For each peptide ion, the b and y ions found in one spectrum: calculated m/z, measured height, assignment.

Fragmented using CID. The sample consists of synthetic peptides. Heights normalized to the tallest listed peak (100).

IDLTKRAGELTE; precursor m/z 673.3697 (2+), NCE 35
229.1183 -> 26.0 b2
249.1081 -> 16.0 y2
342.2024 -> 17.0 b3
362.1922 -> 6.0 y3
364.2267 -> 2.0 b6²⁺
399.7452 -> 2.0 b7²⁺
428.2560 -> 3.0 b8²⁺
443.2500 -> 15.0 b4
452.2484 -> 7.0 y8²⁺
491.2348 -> 5.0 y4
492.7773 -> 9.0 b9²⁺
502.7722 -> 40.0 y9²⁺
548.2562 -> 4.0 y5
549.3193 -> 23.0 b10²⁺
559.3142 -> 100.0 y10²⁺
571.3450 -> 4.0 b5
599.8431 -> 53.0 b11²⁺
619.2933 -> 9.0 y6
727.4461 -> 27.0 b6
775.3945 -> 65.0 y7
798.4832 -> 15.0 b7
855.5047 -> 22.0 b8
903.4894 -> 53.0 y8
984.5472 -> 40.0 b9
1004.5371 -> 93.0 y9
1097.6313 -> 29.0 b10
1117.6212 -> 35.0 y10
1198.6790 -> 6.0 b11

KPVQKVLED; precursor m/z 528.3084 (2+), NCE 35
226.1550 -> 15.4 b2
227.1446 -> 7.7 b4²⁺
263.0874 -> 7.7 y2
325.2234 -> 23.1 b3
376.1714 -> 15.4 y3
397.2683 -> 15.4 b7²⁺
453.2820 -> 61.5 b4
461.7896 -> 84.6 b8²⁺
464.2609 -> 69.2 y8²⁺
475.2399 -> 15.4 y4
581.3770 -> 30.8 b5
603.3348 -> 30.8 y5
680.4454 -> 38.5 b6
731.3934 -> 30.8 y6
793.5294 -> 53.9 b7
830.4618 -> 30.8 y7
927.5146 -> 100.0 y8

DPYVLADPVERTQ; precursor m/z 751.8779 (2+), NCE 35
248.1241 -> 3.0 y2
376.1503 -> 37.0 b3
404.2252 -> 15.0 y3
458.2302 -> 2.0 y8²⁺
475.2187 -> 48.0 b4
514.7722 -> 3.0 y9²⁺
533.2678 -> 15.0 y4
564.3064 -> 3.0 y10²⁺
588.3028 -> 57.0 b5
628.3195 -> 8.0 b11²⁺
632.3362 -> 6.0 y5
645.8381 -> 13.0 y11²⁺
659.3399 -> 70.0 b6
678.8433 -> 36.0 b12²⁺
694.3644 -> 9.0 y12²⁺
729.3890 -> 100.0 y6
774.3668 -> 49.0 b7
844.4159 -> 86.0 y7
871.4196 -> 3.0 b8
915.4531 -> 70.0 y8
970.4880 -> 13.0 b9
1028.5371 -> 95.0 y9
1099.5306 -> 15.0 b10
1127.6055 -> 13.0 y10
1255.6317 -> 12.0 b11
1290.6688 -> 2.0 y11
1356.6794 -> 21.0 b12

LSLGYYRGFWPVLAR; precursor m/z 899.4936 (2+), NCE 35
314.2074 -> 1.0 b3
359.2401 -> 9.0 y3
371.2289 -> 2.0 b4
427.2320 -> 2.0 b7²⁺
444.7581 -> 2.0 y7²⁺
458.3085 -> 4.0 y4
473.2689 -> 2.0 y8²⁺
529.2769 -> 1.0 b9²⁺
534.2922 -> 2.0 b5
551.3195 -> 3.0 y9²⁺
555.3613 -> 59.0 y5
622.3166 -> 8.0 b10²⁺
632.8511 -> 3.0 y10²⁺
670.8430 -> 12.0 b11²⁺
697.3555 -> 6.0 b6
714.3828 -> 7.0 y11²⁺
720.3771 -> 6.0 b12²⁺
741.4406 -> 41.0 y6
742.8935 -> 22.0 y12²⁺
776.9192 -> 6.0 b13²⁺
799.4355 -> 21.0 y13²⁺
812.4377 -> 4.0 b14²⁺
842.9515 -> 8.0 y14²⁺
853.4567 -> 37.0 b7
888.5090 -> 16.0 y7
910.4781 -> 4.0 b8
945.5305 -> 100.0 y8
1057.5465 -> 20.0 b9
1101.6316 -> 3.0 y9
1243.6259 -> 64.0 b10
1264.6949 -> 2.0 y10
1340.6786 -> 3.0 b11
1439.7471 -> 19.0 b12
1552.8311 -> 12.0 b13
1597.8638 -> 7.0 y13
1623.8682 -> 39.0 b14

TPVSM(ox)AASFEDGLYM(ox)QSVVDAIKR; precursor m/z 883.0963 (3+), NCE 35
298.1761 -> 27.3 b3
303.2139 -> 2.3 y2
385.2082 -> 6.8 b4
400.7531 -> 6.8 y7²⁺
416.2980 -> 4.5 y3
444.2691 -> 6.8 y8²⁺
487.3351 -> 31.8 y4
508.2984 -> 6.8 y9²⁺
532.2436 -> 6.8 b5
581.8161 -> 13.6 y10²⁺
602.3621 -> 13.6 y5
603.2807 -> 13.6 b6
663.3477 -> 20.5 y11²⁺
674.3178 -> 11.4 b7
701.4304 -> 20.5 y6
719.8898 -> 9.1 y12²⁺
748.4005 -> 45.5 y13²⁺
761.3498 -> 13.6 b8
800.4988 -> 20.5 y7
805.9140 -> 18.2 y14²⁺
870.4352 -> 20.5 y15²⁺
887.5309 -> 6.8 y8
908.4182 -> 6.8 b9
943.9695 -> 18.2 y16²⁺
987.4855 -> 61.4 y17²⁺
1015.5895 -> 15.9 y9
1023.0040 -> 47.7 y18²⁺
1037.4608 -> 18.2 b10
1058.5226 -> 72.7 y19²⁺
1132.0403 -> 38.6 y20²⁺
1152.4878 -> 13.6 b11
1162.6249 -> 11.4 y10
1175.5563 -> 100.0 y21²⁺
1209.5093 -> 11.4 b12
1225.0906 -> 25.0 y22²⁺
1237.0850 -> 4.5 b23²⁺
1273.6169 -> 6.8 y23²⁺
1322.5933 -> 9.1 b13
1325.6882 -> 15.9 y11
1438.7722 -> 2.3 y12
1485.6566 -> 4.5 b14
1495.7937 -> 6.8 y13

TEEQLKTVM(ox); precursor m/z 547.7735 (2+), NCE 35
166.0532 -> 18.5 y1
231.0975 -> 40.7 b2
265.1216 -> 11.1 y2
360.1401 -> 22.2 b3
366.1693 -> 14.8 y3
368.2071 -> 3.7 y6²⁺
432.7284 -> 29.6 y7²⁺
465.2505 -> 11.1 b8²⁺
488.1987 -> 37.0 b4
494.2643 -> 88.9 y4
497.2497 -> 11.1 y8²⁺
601.2828 -> 40.7 b5
607.3484 -> 48.1 y5
729.3777 -> 14.8 b6
735.4069 -> 40.7 y6
830.4254 -> 14.8 b7
864.4495 -> 100.0 y7
929.4938 -> 92.6 b8

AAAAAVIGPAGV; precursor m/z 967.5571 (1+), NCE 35
285.1557 -> 3.0 b4
343.1976 -> 7.0 y4
356.1928 -> 9.0 b5
400.2191 -> 18.0 y5
455.2613 -> 43.0 b6
513.3031 -> 65.0 y6
568.3453 -> 100.0 b7
612.3715 -> 17.0 y7
625.3668 -> 71.0 b8
683.4086 -> 9.0 y8
722.4196 -> 6.0 b9
754.4457 -> 5.0 y9
793.4567 -> 43.0 b10
825.4828 -> 6.0 y10
850.4781 -> 51.0 b11